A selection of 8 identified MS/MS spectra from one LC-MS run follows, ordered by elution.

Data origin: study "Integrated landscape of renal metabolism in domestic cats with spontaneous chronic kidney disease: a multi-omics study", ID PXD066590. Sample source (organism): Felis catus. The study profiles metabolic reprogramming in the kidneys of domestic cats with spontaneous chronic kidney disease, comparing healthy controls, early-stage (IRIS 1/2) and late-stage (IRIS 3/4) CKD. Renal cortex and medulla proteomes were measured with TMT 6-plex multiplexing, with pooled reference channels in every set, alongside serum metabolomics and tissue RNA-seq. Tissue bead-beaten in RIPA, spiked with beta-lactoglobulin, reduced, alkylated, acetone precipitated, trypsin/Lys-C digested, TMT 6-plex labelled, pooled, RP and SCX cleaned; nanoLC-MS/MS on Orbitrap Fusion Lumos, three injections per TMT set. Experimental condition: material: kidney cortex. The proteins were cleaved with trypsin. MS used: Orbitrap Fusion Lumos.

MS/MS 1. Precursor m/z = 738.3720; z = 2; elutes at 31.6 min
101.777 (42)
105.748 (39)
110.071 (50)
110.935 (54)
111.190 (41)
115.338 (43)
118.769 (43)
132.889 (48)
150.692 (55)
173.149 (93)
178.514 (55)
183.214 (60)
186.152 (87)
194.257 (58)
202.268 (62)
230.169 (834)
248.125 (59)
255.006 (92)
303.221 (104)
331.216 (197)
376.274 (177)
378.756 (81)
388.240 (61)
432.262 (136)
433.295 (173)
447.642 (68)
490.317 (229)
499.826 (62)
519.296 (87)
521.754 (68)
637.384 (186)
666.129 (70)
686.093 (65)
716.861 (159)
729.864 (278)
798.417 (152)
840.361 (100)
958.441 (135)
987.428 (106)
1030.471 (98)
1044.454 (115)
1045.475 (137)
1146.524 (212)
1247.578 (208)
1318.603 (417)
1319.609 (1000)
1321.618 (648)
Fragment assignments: y1+ +K[TMT6plex] 376.274, y2+ +G 433.295, y3+ +G 490.317, y4+ +F 637.384, b1+ +[TMT6plex]-T 331.216, b2+ +T 432.262, b3+ +S 519.296, a1+ 303.221, cleaved tag 230.169
Candidates, best first:
* [TMT6plex]-TTSC[Carbamidomethyl]C[Carbamidomethyl]FGGK[TMT6plex], probability 0.99
Share of listed intensity explained: 29%
Protein match: Regucalcin (RGN, A0ABI7W8U4)

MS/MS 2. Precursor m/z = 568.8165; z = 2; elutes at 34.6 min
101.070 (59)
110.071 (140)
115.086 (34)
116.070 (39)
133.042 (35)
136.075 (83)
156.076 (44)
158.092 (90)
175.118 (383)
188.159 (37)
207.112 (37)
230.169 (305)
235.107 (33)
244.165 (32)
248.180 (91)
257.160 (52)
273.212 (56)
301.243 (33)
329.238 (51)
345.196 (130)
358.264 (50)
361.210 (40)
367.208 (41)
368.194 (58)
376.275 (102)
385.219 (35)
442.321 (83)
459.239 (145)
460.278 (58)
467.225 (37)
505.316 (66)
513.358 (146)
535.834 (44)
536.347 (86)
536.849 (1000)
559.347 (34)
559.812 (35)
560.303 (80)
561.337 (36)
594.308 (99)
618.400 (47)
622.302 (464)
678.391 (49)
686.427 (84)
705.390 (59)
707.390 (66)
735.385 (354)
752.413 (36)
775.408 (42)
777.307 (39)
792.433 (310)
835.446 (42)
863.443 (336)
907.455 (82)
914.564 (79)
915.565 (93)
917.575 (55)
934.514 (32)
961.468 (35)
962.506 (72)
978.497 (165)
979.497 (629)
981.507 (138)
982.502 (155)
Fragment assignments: y1+ +R 175.118, y5+ 678.391, y6+ +N 792.433, b1+ +[TMT6plex]-D 345.196, b2+ +N 459.239, b3+ +Y 622.302, b4+ +I 735.385, b5+ +Q 863.443, b6+ +V 962.506, y1-NH3+ 158.092, y2-NH3+ 257.160, y3-NH3+ 385.219, y6-NH3+ 775.408, a3+ 594.308, a4+ 707.390, a5+ 835.446, a6+ 934.514, parent-H2O++ 559.812, parent-NH3++ 560.303, immonium Q 101.070, immonium Y 136.075, cleaved tag 230.169
Candidates, best first:
* [TMT6plex]-DNYIQVR, probability 0.99
Share of listed intensity explained: 44%
Protein match: HotDog ACOT-type domain-containing protein (ACOT9, A0ABI7VY20)

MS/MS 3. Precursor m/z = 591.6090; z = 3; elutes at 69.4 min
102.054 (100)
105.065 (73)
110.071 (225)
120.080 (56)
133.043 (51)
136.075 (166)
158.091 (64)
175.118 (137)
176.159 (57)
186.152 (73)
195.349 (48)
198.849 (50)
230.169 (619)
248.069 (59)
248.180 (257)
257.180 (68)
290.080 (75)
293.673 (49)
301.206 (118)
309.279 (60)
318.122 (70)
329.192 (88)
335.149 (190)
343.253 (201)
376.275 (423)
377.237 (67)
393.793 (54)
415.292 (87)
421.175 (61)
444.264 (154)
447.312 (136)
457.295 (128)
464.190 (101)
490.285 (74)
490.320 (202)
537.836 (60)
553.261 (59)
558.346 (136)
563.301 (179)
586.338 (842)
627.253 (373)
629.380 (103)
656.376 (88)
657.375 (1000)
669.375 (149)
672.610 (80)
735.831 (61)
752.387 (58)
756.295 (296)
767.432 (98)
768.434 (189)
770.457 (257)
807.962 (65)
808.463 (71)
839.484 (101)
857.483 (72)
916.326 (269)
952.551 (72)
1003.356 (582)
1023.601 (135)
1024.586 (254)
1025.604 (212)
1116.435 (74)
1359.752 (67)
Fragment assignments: y1+ +R 175.118, y2+ +C[Carbamidomethyl] 335.149, y3+ +E 464.190, y4+ +Y 627.253, y5+ +E 756.295, y6+ +C[Carbamidomethyl] 916.326, y7+ +S 1003.356, y8+ +L 1116.435, b1+ +[TMT6plex]-I 343.253, b2+ +N 457.295, b3+ +E 586.338, b4+ +A 657.375, b5+ +L 770.457, b6+ +S 857.483, y1-NH3+ 158.091, y2-NH3+ 318.122, b6-H2O+ 839.484, a3+ 558.346, a4+ 629.380, internal SC[Carbamidomethyl] 248.069, internal C[Carbamidomethyl]E 290.080, immonium E 102.054, immonium C(cam) 133.043, immonium Y 136.075, cleaved tag 230.169
Candidates, best first:
* [TMT6plex]-INEALSC[Carbamidomethyl]EYEC[Carbamidomethyl]R, probability 0.99
Share of listed intensity explained: 58%
Protein match: Family with sequence similarity 98 member B (FAM98B, A0ABI7YTI6)

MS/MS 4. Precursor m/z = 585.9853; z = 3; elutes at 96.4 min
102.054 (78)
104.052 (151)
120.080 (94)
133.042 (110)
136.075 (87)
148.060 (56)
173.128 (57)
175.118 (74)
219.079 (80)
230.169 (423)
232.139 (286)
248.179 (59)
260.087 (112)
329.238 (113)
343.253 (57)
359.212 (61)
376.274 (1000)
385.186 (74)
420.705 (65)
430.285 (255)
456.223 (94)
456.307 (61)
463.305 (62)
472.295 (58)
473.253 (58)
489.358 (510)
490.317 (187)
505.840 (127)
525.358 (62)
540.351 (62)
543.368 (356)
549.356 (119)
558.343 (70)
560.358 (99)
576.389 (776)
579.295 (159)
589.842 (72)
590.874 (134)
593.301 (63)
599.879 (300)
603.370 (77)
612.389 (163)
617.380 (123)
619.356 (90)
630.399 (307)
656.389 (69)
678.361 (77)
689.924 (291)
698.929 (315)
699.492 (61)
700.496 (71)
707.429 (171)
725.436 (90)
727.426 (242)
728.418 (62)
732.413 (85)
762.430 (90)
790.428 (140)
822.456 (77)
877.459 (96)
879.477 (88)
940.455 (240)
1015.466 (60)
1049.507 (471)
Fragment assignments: y1+ +K[TMT6plex] 376.274, y2+ +L 489.358, y3+ +S 576.389, y4+ +M 707.429, y5+ +D 822.456, y6+ +G 879.477, b1+ +[TMT6plex]-V 329.238, b2+ +T 430.285, b3+ +I 543.368, b4+ +S 630.399, b5+ +C[Carbamidomethyl] 790.428, b6+ +S 877.459, b8+ +GD 1049.507, b3-H2O+ 525.358, b4-H2O+ 612.389, a5+ 762.430, internal MS 219.079, internal SGD 260.087, immonium M 104.052, immonium C(cam) 133.042, cleaved tag 230.169
Candidates, best first:
* [TMT6plex]-VTISC[Carbamidomethyl]SGDMSLK[TMT6plex], probability 0.99
Share of listed intensity explained: 54%
Protein match: Complement component C7 (C7, A0ABI7YWA4)

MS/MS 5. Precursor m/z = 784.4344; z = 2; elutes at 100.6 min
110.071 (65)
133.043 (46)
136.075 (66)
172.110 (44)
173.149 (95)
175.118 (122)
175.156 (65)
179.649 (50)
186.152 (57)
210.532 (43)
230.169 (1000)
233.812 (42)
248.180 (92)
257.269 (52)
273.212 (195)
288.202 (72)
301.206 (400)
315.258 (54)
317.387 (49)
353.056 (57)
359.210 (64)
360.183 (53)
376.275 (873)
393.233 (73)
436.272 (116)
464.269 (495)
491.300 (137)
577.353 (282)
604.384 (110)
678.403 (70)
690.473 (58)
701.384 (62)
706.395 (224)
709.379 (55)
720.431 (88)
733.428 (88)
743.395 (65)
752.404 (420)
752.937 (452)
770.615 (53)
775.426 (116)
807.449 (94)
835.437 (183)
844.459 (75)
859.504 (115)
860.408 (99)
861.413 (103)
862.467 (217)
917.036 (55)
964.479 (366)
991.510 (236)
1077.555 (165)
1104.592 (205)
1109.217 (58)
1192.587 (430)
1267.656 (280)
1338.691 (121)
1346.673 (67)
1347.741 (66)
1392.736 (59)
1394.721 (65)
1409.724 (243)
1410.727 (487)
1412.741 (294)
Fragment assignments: y1+ +K[TMT6plex] 376.275, y2+ +D 491.300, y3+ +L 604.384, y4+ +E 733.428, y5+ +E 862.467, y6+ +E 991.510, y7+ +L 1104.592, y8+ +Y 1267.656, b1+ +[TMT6plex]-A 301.206, b2+ +Y 464.269, b3+ +L 577.353, b4+ +E 706.395, b5+ +E 835.437, b6+ +E 964.479, b7+ +L 1077.555, b8+ +D 1192.587, y5-H2O+ 844.459, a1+ 273.212, a2+ 436.272, a4+ 678.403, parent-H2O++ 775.426, immonium Y 136.075, cleaved tag 230.169
Candidates, best first:
* [TMT6plex]-AYLEEELDK[TMT6plex], probability 0.99
Share of listed intensity explained: 59%
Protein match: Kynureninase (KYNU, A0ABI7Z8V6)

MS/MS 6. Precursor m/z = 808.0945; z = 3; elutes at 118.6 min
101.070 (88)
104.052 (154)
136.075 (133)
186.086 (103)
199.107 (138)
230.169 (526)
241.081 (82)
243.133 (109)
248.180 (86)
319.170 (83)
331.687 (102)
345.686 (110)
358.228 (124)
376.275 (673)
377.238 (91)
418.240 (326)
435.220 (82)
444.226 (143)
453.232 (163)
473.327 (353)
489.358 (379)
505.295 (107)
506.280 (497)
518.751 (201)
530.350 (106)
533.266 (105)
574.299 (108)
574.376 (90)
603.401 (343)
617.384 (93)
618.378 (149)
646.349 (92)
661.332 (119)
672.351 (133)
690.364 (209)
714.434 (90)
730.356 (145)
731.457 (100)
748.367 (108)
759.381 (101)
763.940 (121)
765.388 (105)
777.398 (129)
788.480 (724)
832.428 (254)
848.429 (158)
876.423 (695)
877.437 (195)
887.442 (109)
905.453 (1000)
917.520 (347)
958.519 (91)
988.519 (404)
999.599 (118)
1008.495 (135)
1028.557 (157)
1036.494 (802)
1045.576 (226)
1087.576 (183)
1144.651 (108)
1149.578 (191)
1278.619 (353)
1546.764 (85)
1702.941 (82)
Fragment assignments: y1+ +K[TMT6plex] 376.275, y2+ +L 489.358, y3+ +N 603.401, y4+ +Q 731.457, y5+ +G 788.480, y6+ +E 917.520, y7+ +Q 1045.576, y8+ +V 1144.651, b1+ +[TMT6plex]-F 377.238, b2+ +E 506.280, b4+ +PS 690.364, b5+ +S 777.398, b6+ +Q 905.453, b7+ +M 1036.494, b8+ +I 1149.578, b9+ +E 1278.619, y4-NH3+ 714.434, y7-NH3+ 1028.557, b4-H2O+ 672.351, b5-H2O+ 759.381, b6-H2O+ 887.442, a7+ 1008.495, internal GQ 186.086, internal IE 243.133, immonium Q 101.070, immonium M 104.052, cleaved tag 230.169
Candidates, best first:
* [TMT6plex]-FEPSSQMIEVQEGQNLK[TMT6plex], probability 0.99
Share of listed intensity explained: 57%

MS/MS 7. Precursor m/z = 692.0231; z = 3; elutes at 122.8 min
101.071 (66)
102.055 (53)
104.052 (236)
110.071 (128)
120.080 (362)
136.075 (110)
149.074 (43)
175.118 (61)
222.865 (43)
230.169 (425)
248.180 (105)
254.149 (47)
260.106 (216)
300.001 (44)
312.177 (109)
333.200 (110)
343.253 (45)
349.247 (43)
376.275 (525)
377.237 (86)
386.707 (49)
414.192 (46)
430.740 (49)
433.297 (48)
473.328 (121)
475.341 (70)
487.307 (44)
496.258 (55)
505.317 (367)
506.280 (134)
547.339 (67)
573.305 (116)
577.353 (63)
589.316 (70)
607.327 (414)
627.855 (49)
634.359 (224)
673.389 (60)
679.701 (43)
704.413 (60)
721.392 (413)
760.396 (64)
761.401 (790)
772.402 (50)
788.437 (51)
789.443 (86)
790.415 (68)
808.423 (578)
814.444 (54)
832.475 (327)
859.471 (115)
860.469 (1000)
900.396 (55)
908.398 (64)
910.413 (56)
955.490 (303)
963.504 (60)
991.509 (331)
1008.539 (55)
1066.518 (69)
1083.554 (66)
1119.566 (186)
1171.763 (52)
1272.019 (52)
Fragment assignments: y1+ +K[TMT6plex] 376.275, y2+ +E 505.317, y3+ +E 634.359, y4+ +S 721.392, y5+ +S 808.423, y6+ +F 955.490, y7+ +Q 1083.554, b1+ +[TMT6plex]-F 377.237, b2+ +E 506.280, b3+ +T 607.327, b5+ +PG 761.401, b6+ +V 860.469, b7+ +M 991.509, b8+ +Q 1119.566, y2-H2O+ 487.307, y5-H2O+ 790.415, y7-NH3+ 1066.518, b3-H2O+ 589.316, a1+ 349.247, a6+ 832.475, internal PGV 254.149, internal MQ 260.106, immonium Q 101.071, immonium E 102.055, immonium M 104.052, immonium F 120.080, cleaved tag 230.169
Candidates, best first:
* [TMT6plex]-FETPGVMQFSSEEK[TMT6plex], probability 0.99
Share of listed intensity explained: 75%
Protein match: oxoglutarate dehydrogenase (succinyl-transferring) (OGDHL, A0ABI7WQU9)

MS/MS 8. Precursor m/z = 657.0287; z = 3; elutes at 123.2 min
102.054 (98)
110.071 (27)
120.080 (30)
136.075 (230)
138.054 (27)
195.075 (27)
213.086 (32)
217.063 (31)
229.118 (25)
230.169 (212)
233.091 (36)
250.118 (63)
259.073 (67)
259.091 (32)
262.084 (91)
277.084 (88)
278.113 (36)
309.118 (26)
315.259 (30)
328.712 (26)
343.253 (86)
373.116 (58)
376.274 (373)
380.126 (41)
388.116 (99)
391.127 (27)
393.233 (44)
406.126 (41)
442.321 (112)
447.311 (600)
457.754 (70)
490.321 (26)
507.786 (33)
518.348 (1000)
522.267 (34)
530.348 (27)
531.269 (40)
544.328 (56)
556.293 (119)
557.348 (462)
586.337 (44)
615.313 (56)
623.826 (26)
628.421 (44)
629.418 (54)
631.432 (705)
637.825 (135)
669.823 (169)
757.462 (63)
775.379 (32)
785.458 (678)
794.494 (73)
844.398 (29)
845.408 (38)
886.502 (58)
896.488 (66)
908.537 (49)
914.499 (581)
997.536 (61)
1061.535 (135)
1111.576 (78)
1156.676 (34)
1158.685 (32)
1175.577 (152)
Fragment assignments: y1+ +K[TMT6plex] 376.274, y2+ +A 447.311, y3+ +A 518.348, y4+ +L 631.432, y5+ +Y 794.494, y6+ +N 908.537, b1+ +[TMT6plex]-L 343.253, b2+ +V 442.321, b3+ +D 557.348, b5+ +VE 785.458, b6+ +E 914.499, b7+ +M[Oxidation] 1061.535, b8+ +N 1175.577, b6-H2O+ 896.488, b7-CH4SO+ 997.536, b8-CH4SO+ 1111.576, a1+ 315.259, a5+ 757.462, a6+ 886.502, internal VE 229.118, internal NY-CO 250.118, internal EM[Oxidation]-H2O 259.073, internal EE 259.091, internal M[Oxidation]N 262.084, internal EM[Oxidation] 277.084, internal NY 278.113, internal EM[Oxidation]N-H2O 373.116, internal EEM[Oxidation]-H2O 388.116, internal EM[Oxidation]N 391.127, internal EEM[Oxidation] 406.126, immonium E 102.054, immonium Y 136.075, cleaved tag 230.169
Candidates, best first:
* [TMT6plex]-LVDVEEM[Oxidation]NYLAAK[TMT6plex], probability 0.99
Share of listed intensity explained: 82%
Protein match: Long-chain-fatty-acid--CoA ligase (ACSL1, A0ABI7X0R7)